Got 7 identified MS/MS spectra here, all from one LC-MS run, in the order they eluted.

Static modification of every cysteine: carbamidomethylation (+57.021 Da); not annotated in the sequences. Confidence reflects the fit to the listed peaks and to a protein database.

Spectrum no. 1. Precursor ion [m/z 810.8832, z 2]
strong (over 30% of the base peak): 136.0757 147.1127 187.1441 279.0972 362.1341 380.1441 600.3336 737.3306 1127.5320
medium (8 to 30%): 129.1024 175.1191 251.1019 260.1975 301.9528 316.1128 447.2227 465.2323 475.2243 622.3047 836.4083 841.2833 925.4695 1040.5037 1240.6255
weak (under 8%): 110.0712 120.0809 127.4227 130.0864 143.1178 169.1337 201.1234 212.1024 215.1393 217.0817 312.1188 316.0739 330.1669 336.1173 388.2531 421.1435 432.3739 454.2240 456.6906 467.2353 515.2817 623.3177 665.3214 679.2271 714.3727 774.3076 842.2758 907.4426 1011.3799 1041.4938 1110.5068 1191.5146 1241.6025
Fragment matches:
- y1, 147.1127
- y2, 260.1975
- y3, 388.2531
- y5, 600.3336
- y6, 714.3727
- y8, 925.4695
- y9, 1040.5037
- y10, 1127.5320
- y11, 1240.6255
- b2, 279.0972
- b3, 380.1441
- y1-H2O, 129.1024
- y1-NH3, 130.0864
- y10-NH3, 1110.5068
- b3-H2O, 362.1341
- b4-H2O, 475.2243
- a2, 251.1019
- internal-TI-CO, 187.1441
- internal-IS, 201.1234
- internal-NP, 212.1024
- internal-TI, 215.1393
- internal-DT, 217.0817
- internal-DTI, 330.1669
- internal-PNPDQI, 665.3214
- imm(Y), 136.0757
What it could be: {"YDTISDNPNPDQIK as its M+1 isotope": 0.99}
Explained intensity: 72%

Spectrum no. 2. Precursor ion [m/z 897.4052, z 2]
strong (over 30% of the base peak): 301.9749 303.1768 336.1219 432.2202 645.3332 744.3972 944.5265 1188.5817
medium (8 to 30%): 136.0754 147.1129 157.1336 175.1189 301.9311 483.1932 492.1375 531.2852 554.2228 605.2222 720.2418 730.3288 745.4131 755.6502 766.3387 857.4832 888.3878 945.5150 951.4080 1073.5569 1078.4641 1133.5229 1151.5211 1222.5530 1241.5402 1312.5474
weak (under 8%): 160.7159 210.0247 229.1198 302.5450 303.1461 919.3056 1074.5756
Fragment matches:
- y1, 175.1189
- y3, 303.1768
- y4, 432.2202
- y5, 531.2852
- y6, 645.3332
- y7, 744.3972
- y8, 857.4832
- y10, 1073.5569
- y11, 1188.5817
- b2, 229.1198
- b5, 605.2222
- b6, 720.2418
- b8-NH3, 919.3056
- parent-NH3²⁺, 888.3878
- internal-DDNM[Oxidation], 492.1375
What it could be: {"IDDNM[Oxidation]DESLVNVEGAR as its M+1 isotope": 0.99}
Explained intensity: 56%; Protein match: Syntaxin-31 (SYP31, Q9FFK1); Protein positions: 285-300

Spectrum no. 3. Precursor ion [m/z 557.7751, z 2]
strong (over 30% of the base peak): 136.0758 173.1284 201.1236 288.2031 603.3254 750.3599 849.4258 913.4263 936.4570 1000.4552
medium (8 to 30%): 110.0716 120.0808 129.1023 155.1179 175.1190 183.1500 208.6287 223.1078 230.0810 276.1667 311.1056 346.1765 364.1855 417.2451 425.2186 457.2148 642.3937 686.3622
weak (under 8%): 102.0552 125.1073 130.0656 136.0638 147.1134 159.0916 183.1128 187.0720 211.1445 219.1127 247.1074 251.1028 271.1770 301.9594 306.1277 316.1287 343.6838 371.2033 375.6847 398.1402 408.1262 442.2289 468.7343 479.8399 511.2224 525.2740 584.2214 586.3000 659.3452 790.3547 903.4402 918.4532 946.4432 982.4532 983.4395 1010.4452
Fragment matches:
- y1, 175.1190
- y2, 288.2031
- y3, 417.2451
- y4, 603.3254
- y5, 750.3599
- y5²⁺, 375.6847
- y6, 913.4263
- y6²⁺, 457.2148
- y7, 1000.4552
- b2, 201.1236
- b3, 364.1855
- b4, 511.2224
- y2-NH3, 271.1770
- y4-NH3, 586.3000
- y5-CH4SO, 686.3622
- y5-CH4SO²⁺, 343.6838
- y6-CH4SO, 849.4258
- y6-CH4SO²⁺, 425.2186
- y7-CH4SO, 936.4570
- y7-H2O, 982.4532
- b2-H2O, 183.1128
- b3-H2O, 346.1765
- a2, 173.1284
- parent-CH4SO²⁺, 525.2740
- internal-SY-CO, 223.1078
- internal-SY, 251.1028
- internal-YM[Oxidation], 311.1056
- internal-WE, 316.1287
- internal-SYM[Oxidation], 398.1402
- internal-SYM[Oxidation]W, 584.2214
- imm(E), 102.0552
- imm(Y), 136.0758
- imm(W), 159.0916
What it could be: {"LSYM[Oxidation]WELR as its M+1 isotope": 0.99}
Explained intensity: 78%

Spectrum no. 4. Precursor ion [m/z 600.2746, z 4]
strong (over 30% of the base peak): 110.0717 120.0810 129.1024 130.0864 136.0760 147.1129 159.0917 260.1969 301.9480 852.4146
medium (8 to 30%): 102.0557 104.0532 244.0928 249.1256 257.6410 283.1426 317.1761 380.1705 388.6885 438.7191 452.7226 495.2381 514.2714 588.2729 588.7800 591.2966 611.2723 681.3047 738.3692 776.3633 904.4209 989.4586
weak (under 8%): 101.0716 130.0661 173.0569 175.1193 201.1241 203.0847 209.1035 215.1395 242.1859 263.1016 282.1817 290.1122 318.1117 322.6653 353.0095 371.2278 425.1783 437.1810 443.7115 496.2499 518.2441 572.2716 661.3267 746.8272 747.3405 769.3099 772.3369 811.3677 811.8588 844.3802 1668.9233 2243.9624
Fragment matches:
- y1, 147.1129
- y2, 260.1969
- y5, 591.2966
- y6, 738.3692
- y7, 852.4146
- y8, 989.4586
- y8²⁺, 495.2381
- y9²⁺, 588.2729
- y11²⁺, 681.3047
- y12²⁺, 746.8272
- b4, 514.2714
- b4²⁺, 257.6410
- b6, 776.3633
- b6²⁺, 388.6885
- b8, 904.4209
- b8²⁺, 452.7226
- b9²⁺, 518.2441
- b11²⁺, 611.2723
- y1-H2O, 129.1024
- y1-NH3, 130.0864
- y2-H2O, 242.1859
- y3-H2O, 371.2278
- b4-NH3²⁺, 249.1256
- b5-NH3²⁺, 322.6653
- b6-NH3²⁺, 380.1705
- b8-H2O²⁺, 443.7115
- internal-DG, 173.0569
- internal-AM, 203.0847
- internal-DGA, 244.0928
- internal-DF, 263.1016
- internal-MAD, 318.1117
- imm(E), 102.0557
- imm(M), 104.0532
- imm(H), 110.0717
- imm(F), 120.0810
- imm(W), 159.0917
- y9²⁺+i, 588.7800
What it could be: {"KRNDFDGAMADWHNFSDEIK as its M+2 isotope": 0.99}
Explained intensity: 76%

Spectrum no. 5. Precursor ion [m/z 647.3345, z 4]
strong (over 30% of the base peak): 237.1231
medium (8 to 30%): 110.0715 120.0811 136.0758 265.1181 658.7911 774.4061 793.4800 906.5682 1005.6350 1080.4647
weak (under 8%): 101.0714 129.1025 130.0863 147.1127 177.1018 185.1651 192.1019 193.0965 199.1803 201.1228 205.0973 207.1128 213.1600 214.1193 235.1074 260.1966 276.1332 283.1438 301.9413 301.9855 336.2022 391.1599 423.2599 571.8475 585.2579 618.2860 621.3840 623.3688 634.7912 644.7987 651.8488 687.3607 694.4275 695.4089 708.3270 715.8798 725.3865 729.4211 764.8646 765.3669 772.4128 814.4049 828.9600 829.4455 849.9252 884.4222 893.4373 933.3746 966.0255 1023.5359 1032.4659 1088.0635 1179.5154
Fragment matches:
- y1, 147.1127
- y2, 260.1966
- y3, 423.2599
- y7, 793.4800
- y8, 906.5682
- y9, 1005.6350
- y10²⁺, 571.8475
- y11²⁺, 621.3840
- y13²⁺, 729.4211
- y17²⁺, 966.0255
- y18²⁺, 1023.5359
- y20³⁺, 725.3865
- y21³⁺, 774.4061
- b2, 265.1181
- y1-H2O, 129.1025
- y1-NH3, 130.0863
- a2, 237.1231
- internal-FG-CO, 177.1018
- internal-VI-CO, 185.1651
- internal-SL, 201.1228
- internal-FG, 205.0973
- internal-VI, 213.1600
- internal-FGA, 276.1332
- internal-VHV, 336.2022
- internal-FGAD, 391.1599
- imm(H), 110.0715
- imm(F), 120.0811
- imm(Y), 136.0758
What it could be: {"TYFGADSEEKTDVHVIVASLYLK as its M+1 isotope": 0.99}
Explained intensity: 72%

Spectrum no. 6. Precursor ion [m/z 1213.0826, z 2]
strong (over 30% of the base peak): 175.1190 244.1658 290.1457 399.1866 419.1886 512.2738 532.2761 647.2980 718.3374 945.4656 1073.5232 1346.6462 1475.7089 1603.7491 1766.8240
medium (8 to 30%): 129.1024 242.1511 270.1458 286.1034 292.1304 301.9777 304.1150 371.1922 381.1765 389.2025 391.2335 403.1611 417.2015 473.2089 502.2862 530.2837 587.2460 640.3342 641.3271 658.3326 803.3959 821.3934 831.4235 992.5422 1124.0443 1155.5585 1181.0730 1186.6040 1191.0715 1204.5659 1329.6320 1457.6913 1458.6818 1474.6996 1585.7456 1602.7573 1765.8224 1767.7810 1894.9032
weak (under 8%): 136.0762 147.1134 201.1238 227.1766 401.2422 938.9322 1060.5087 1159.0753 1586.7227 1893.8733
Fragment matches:
- y1, 175.1190
- y2, 290.1457
- y3, 419.1886
- y4, 532.2761
- y5, 647.2980
- y6, 718.3374
- y7, 831.4235
- y8, 945.4656
- y9, 1073.5232
- y10, 1186.6040
- y11, 1346.6462
- y12, 1474.6996
- y13, 1602.7573
- y14, 1765.8224
- y15, 1893.8733
- b3, 304.1150
- b4, 417.2015
- b5, 530.2837
- b6, 658.3326
- b7, 821.3934
- y12-NH3, 1457.6913
- y13-NH3, 1585.7456
- y15-NH3²⁺, 938.9322
- b3-H2O, 286.1034
- b4-H2O, 399.1866
- b5-H2O, 512.2738
- b6-H2O, 640.3342
- b7-H2O, 803.3959
- a4, 389.2025
- a5, 502.2862
- internal-SL, 201.1238
- internal-LL, 227.1766
- internal-LQ, 242.1511
- internal-QY, 292.1304
- internal-SSLL, 401.2422
- imm(Y), 136.0762
- y12+i, 1475.7089
- y13+i, 1603.7491
- y14+i, 1766.8240
What it could be: {"ESSLLQYQQCLQNIADLEDR as its M+2 isotope": 0.99}
Explained intensity: 75%

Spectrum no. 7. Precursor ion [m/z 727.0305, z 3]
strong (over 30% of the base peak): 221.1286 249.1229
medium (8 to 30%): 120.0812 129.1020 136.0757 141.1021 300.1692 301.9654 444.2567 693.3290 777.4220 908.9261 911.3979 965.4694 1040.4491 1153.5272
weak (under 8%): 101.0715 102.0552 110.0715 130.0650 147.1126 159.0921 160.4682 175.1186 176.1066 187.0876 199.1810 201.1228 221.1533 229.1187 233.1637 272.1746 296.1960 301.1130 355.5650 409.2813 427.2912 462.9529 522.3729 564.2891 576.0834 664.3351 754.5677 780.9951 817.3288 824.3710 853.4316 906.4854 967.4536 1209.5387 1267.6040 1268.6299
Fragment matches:
- y1, 175.1186
- y4, 564.2891
- y5, 693.3290
- y6, 824.3710
- y7, 911.3979
- y8, 1040.4491
- y9, 1153.5272
- y15²⁺, 908.9261
- y16²⁺, 965.4694
- b2, 249.1229
- a2, 221.1286
- internal-DL-CO, 201.1228
- internal-DL, 229.1187
- internal-GQD, 301.1130
- imm(Q), 101.0715
- imm(E), 102.0552
- imm(H), 110.0715
- imm(F), 120.0812
What it could be: {"TFLGQDLHLLESMEFNQR as its M+1 isotope": 0.99}
Explained intensity: 62%

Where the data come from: This sample is of Arabidopsis thaliana origin. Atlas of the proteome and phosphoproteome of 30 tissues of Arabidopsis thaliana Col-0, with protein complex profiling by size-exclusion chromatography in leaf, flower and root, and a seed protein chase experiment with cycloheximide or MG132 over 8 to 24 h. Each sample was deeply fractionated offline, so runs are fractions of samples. Experimental condition: strain: Columbia-0; genotype: wild type. Peptides were generated by digestion with trypsin. Setup: Q Exactive HF, HCD.